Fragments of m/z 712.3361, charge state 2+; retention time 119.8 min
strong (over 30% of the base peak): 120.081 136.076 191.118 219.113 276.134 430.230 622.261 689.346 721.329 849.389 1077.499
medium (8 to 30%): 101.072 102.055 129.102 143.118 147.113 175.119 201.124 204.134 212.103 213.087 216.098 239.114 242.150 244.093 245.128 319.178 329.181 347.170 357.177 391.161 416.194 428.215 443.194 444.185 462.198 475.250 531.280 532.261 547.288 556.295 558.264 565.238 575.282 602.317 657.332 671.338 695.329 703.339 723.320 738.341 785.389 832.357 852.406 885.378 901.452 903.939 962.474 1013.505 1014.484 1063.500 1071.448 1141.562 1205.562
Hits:
1. AFGADLQVGGEM[Oxidation]GR, probability 99%
Mods: oxidation on M12 | Precursor mass error: +1.0 ppm | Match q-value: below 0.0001 | Precursor neutral mass: 1422.658 Da | Order not fixed by the main ion series: A1-F2, G10-G13
Peak labels: y1+ (175.119), y5+ (565.238), y6+ (622.261), y7+ (721.329), y8+ (849.389), y9+ (962.474), y10+ (1077.499), y12+ (1205.562), b2+ (219.113), b3+ (276.134), b4+ (347.170), b5+ (462.198), b6+ (575.282), b7+ (703.339), y6-CH4SO+ (558.264), y7-CH4SO+ (657.332), y8-NH3+ (832.357), y8-H2O++ (416.194), y10-CH4SO+ (1013.505), y12-CH4SO+ (1141.562), b5-H2O+ (444.185), b8-NH3+ (785.389), a2+ (191.118), a4+ (319.178), a6+ (547.288), int. LQ (242.150), int. GAD (244.093), int. DLQ (357.177), int. FGAD (391.161), int. ADLQ (428.215), immonium Q (101.072), immonium E (102.055), immonium F (120.081)
Probable co-eluting peptide: FPYTTQM[Oxidation]EGPNYSATPEGK, charge 3, m/z 711.98; its peaks: y1+ (147.113), y2+ (204.134), b2+ (245.128), y4+ (430.230), y5+ (531.280), y6+ (602.317), y7+ (689.346), b6+ (738.341), y8+ (852.406), b7+ (885.378), y10+ (1063.500), b9+ (1071.448)

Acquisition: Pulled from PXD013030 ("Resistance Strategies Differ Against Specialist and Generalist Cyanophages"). Experimental condition: organism: Synechococcus; treatment: cyanophage infection. Enzyme used for proteolysis: trypsin. Spectra were recorded on Q Exactive using HCD fragmentation.